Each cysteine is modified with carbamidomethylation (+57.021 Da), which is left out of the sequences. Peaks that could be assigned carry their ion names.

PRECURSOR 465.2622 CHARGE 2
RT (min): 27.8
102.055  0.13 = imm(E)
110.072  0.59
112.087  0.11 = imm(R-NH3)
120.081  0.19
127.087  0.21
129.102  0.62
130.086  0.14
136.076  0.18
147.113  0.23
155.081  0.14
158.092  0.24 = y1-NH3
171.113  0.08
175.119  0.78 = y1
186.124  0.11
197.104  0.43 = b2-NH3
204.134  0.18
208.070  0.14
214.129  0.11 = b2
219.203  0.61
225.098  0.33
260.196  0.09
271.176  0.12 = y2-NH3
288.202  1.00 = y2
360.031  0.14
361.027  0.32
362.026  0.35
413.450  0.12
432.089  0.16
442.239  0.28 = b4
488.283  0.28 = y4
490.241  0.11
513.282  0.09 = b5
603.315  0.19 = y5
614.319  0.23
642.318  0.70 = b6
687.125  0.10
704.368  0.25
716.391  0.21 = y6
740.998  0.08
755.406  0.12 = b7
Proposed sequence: GRLDAELR
Match confidence: 99%
Mods: none
Formula: C38H68N14O13
Theoretical neutral mass: 928.5090 Da
Precursor mass error: +0.9 ppm
Explained intensity: 46%
Cleavages seen: 6 of 7
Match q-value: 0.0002
Protein match: Keratin, type II cytoskeletal 75 (Krt75, Q8BGZ7)
Precursor neutral mass: 928.510 Da

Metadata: Sample organism: Mus musculus. The sample: material: back skin; extract: enzymatic decellularization (phospholipase A2). Digestion of the proteins employed trypsin. The spectra were recorded on Q Exactive HF.